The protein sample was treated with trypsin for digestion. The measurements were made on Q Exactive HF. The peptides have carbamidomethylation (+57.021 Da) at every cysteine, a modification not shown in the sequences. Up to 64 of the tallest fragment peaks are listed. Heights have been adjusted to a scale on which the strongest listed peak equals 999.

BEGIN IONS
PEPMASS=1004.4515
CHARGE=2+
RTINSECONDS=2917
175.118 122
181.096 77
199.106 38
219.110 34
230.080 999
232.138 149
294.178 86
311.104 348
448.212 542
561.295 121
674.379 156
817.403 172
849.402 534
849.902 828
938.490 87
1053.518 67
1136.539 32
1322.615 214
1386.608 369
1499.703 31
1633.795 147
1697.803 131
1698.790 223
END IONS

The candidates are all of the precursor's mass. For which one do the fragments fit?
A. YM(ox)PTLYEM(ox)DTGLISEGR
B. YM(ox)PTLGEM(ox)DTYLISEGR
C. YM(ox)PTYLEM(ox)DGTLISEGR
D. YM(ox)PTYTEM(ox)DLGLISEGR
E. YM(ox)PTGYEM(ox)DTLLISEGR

B
b and y ions matched in the spectrum: 10 for A, 12 for B, 9 for C, 9 for D and 9 for E.

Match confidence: 0.99
Identified fragments:
175.118 y1
181.096 PT-H2O internal
199.106 PT internal
232.138 y2
311.104 b2
448.212 y4
561.295 y5
674.379 y6
817.403 y15-CH4SO²⁺
849.402 y15²⁺
849.902 y15²⁺ 13C
938.490 y8
1053.518 y9
1322.615 y12-CH4SO
1386.608 y12
1499.703 y13
1633.795 y15-CH4SO
1697.803 y15